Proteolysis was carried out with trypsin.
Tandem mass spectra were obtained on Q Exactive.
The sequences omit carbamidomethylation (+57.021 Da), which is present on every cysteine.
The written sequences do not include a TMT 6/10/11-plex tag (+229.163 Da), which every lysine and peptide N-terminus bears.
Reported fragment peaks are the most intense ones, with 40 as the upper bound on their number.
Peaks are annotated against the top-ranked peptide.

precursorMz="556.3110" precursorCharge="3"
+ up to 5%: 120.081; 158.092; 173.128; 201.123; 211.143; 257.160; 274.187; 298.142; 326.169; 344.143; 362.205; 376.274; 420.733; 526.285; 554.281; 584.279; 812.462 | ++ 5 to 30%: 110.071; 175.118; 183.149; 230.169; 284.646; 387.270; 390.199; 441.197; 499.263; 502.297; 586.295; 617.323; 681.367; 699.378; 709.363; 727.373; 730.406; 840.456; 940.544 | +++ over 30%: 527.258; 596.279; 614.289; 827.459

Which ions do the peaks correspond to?
y1 +R 175.118; y2 +V 274.187; y3 +I 387.270; y4 +D 502.297; y5 +D 617.323; y6 +L 730.406; y7 +P 827.459; y8 +L 940.544; b1 +C 390.199; b2 +H 527.258; b3 +S 614.289; b4 +L 727.373; b5 +L 840.456; b5^2 420.733; y1-17 158.092; y2-17 257.160; b3-18 596.279; b4-18 709.363; a1 362.205; a2 499.263; a3 586.295; a4 699.378; a5 812.462; int SL-28 173.128; int LP-28 183.149; int SL 201.123; int LP 211.143; int PLD 326.169; int LDD 344.143; int PLDD 441.197; int PLDDI 554.281; H immonium 110.071; whole tag 230.169

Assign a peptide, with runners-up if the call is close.
CHSLLPLDDIVR, very high, 99%

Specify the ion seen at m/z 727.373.
Identity of m/z 727.373: b4 - the first 4 residues (CHSL), charge 1+.

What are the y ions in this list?
y1, y2, y3, y4, y5, y6, y7 and y8.

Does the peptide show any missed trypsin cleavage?
None present.